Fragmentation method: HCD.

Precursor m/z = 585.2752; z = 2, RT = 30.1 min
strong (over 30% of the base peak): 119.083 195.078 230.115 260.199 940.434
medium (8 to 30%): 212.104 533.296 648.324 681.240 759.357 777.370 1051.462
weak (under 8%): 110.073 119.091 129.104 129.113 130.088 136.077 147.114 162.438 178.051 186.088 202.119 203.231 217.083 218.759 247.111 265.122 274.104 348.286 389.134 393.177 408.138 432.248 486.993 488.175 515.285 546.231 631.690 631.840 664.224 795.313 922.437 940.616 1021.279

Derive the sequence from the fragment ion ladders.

The precursor is at m/z 585.2752, its charge is 2+, and its neutral mass is 1168.536 Da.

Reading from the C-terminal end, the y series starts at water plus a proton (19.018):
y1 147.114: +128.096 = K
y2 260.199: +113.085 = L/I
y4 432.248: +172.049 = a gap that may be D + G (this step gives no order)
y5 533.296: +101.048 = T
y6 648.324: +115.028 = D
y7 777.370: +129.046 = E
y8 940.434: +163.064 = Y
Step from the last y ion to MH+: 229.11 = a gap that may be Q + T (this step gives no order)

b ions read from the N-terminal end; the starting point is a proton (1.007):
b2 230.115: +229.108 = a gap that may be Q + T (this step gives no order)
b3 393.177: +163.062 = Y
b 795.313: +402.136 = a gap of unknown composition
From the final b ion to the whole peptide (MH+ minus water): 356.22 = a gap of unknown composition

Between the cleavages of b 795.313 and y 432.248, by the precursor mass: 57.01 = G
Between the cleavages of b 795.313 and y 260.199, by the precursor mass: 115.04 = D

Combined: <229.108>YEDTGDLK. These steps give only the mass of each gap. Each L may be isoleucine.

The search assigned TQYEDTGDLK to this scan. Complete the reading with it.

229.108: TQ, 229.106 by calculation
Calculated mass 1168.525 Da; observed 1168.536 Da.

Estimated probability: 0.99
Peak labels: y(8) (940.434) | b(2) (230.115) | y(2) (260.199) | y(5) (533.296) | y(7) (777.370) | y(6) (648.324) | y(7)-H2O (759.357) | b(2)-H2O (212.104) | y(9)-NH3 (1051.462) | DTGD internal (389.134) | y(4) (432.248) | y(1) (147.114) | y(1)-H2O (129.104) | immonium Y (136.077) | b(3) (393.177) | a(2) (202.119) | DTG internal (274.104) | y(5)-H2O (515.285) | b(7) (795.313) | y(1)-NH3 (130.088) | DT internal (217.083)